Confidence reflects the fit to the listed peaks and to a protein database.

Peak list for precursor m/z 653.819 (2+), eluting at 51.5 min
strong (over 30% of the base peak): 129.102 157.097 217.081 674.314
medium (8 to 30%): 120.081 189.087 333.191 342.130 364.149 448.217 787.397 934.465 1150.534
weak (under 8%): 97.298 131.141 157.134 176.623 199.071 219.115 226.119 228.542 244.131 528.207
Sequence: GVSEFLPEDWK
Chance of being right: 99%
Explained intensity: 93%
From protein: Fumarylacetoacetate hydrolase family protein (xylX, A0A0H3C4T2)
Residues: 2-12
Precursor neutral mass: 1305.623 Da
Order not shown by the fragments: G1-V2, P7-E8, W10-K11
Fragment annotation: y2 at 333.191; y3 at 448.217; y5 at 674.314; y6 at 787.397; y7 at 934.465; y9 at 1150.534; b2 at 157.097; b3 at 244.131; b3-H2O at 226.119; a2 at 129.102; int(SE-CO) at 189.087; int(SE-H2O) at 199.071; int(SE) at 217.081; int(PED) at 342.130; int(SEF) at 364.149; int(PEDW) at 528.207; Imm-F at 120.081

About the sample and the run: The analysed material came from Caulobacter vibrioides. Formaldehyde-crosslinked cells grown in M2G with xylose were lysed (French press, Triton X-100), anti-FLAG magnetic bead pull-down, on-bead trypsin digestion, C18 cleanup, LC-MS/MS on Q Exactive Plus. Experimental condition: strain: NA1000 derivative; material: cells; extract: anti-FLAG co-immunoprecipitation after formaldehyde crosslinking. Proteins were subjected to digestion with trypsin. Instrument and fragmentation method: Q Exactive Plus, HCD.